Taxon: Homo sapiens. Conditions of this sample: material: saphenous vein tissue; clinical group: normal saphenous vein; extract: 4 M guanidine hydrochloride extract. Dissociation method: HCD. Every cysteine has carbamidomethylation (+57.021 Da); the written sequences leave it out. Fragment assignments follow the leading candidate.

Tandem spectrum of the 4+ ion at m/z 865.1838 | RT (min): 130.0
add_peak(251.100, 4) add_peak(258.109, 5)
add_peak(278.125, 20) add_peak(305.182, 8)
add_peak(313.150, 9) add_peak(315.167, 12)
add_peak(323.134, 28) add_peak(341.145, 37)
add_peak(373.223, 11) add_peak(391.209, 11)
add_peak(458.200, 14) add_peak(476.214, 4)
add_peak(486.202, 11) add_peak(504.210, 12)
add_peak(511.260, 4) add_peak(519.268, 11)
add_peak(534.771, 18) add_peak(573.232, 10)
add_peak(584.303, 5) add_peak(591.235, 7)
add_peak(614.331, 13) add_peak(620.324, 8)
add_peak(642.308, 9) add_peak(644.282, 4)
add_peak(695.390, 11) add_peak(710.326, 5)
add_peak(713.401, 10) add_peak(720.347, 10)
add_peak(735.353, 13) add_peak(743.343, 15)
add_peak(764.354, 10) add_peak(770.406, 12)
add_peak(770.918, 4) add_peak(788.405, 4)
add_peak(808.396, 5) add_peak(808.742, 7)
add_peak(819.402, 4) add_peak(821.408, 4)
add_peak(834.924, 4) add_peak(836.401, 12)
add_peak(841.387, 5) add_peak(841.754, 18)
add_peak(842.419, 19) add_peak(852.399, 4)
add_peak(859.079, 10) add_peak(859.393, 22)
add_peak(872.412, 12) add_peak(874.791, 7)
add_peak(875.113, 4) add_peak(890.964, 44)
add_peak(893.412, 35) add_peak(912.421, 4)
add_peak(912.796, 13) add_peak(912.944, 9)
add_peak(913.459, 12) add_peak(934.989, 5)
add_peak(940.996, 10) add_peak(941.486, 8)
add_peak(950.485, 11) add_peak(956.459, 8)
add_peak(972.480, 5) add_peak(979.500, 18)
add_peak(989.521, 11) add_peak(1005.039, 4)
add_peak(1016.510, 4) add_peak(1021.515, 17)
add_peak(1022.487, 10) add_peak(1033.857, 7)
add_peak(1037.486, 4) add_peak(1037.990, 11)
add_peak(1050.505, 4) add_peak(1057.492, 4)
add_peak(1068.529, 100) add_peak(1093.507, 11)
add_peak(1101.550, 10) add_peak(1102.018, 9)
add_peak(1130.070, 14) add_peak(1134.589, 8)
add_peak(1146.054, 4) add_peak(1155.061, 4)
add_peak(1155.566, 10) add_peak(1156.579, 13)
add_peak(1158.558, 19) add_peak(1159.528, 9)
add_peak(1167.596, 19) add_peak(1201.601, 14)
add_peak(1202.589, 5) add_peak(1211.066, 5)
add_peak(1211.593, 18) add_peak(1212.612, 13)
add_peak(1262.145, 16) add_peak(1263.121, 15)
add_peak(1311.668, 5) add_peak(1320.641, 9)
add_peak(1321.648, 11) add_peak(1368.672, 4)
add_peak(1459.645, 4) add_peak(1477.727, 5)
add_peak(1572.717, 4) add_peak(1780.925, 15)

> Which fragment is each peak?
mz,ion
305.182,y3 +ASK
620.324,y6 +VTD
735.353,y7 +D
872.412,y8 +H
1068.529,y10 +PV
534.771,y10(2+)
1167.596,y11 +V
584.303,y11(2+)
770.406,y14(2+) +PFK
1780.925,y17 +PGS
890.964,y17(2+)
1101.550,y21(2+)
1130.070,y22(2+) +G
1211.593,y23(2+) +Y
1262.145,y24(2+) +T
841.754,y24(3+)
1311.668,y25(2+) +V
874.791,y25(3+)
1368.672,y26(2+) +N
912.796,y26(3+)
950.485,y27(3+) +L
979.500,y28(3+) +S
1033.857,y29(3+) +Y
258.109,b3 +EAG
1146.054,b22(2+)
1050.505,y10-H2O
1202.589,y23-H2O(2+)
341.145,b4-H2O
504.210,b5-H2O
591.235,b6-H2O
251.100,int(YS)
315.167,int(SLN)
373.223,int(PFK)
614.331,int(PGSPFK)

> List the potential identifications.
EAGTYSLNVTYGGHQVPGSPFKVPVHDVTDASK 99%

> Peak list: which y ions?
y3, y6, y7, y8, y10, y11, y14, y17, y21, y22, y23, y24, y25, y26, y27, y28 and y29.

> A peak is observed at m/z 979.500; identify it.
The peak at m/z 979.500 is the ion y28(3+), which here means the last 28 residues (SLNVTYGGHQVPGSPFKVPVHDVTDASK), charge 3+.

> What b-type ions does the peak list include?
b3 and b22.